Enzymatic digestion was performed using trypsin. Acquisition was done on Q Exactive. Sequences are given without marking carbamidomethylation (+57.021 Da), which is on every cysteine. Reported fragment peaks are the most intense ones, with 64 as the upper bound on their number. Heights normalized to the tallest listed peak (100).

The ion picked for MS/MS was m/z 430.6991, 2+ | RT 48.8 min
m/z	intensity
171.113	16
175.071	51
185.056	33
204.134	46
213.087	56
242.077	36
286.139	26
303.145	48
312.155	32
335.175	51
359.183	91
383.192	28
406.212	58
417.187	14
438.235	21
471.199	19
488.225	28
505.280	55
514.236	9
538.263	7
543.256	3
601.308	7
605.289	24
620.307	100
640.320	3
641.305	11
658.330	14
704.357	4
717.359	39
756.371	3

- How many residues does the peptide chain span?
  A total of 8 residues.

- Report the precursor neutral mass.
  Computed: 859.384 Da. Method: (m/z − 1.00728) × 2.

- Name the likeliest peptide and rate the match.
  DSGLANHF - very high

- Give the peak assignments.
  a2 = 175.071; b2-18 = 185.056; b3-18 = 242.077; y2 = 303.145; y3 = 417.187; y4-17 = 471.199; y4 = 488.225; y5 = 601.308; y6-17 = 641.305; y6 = 658.330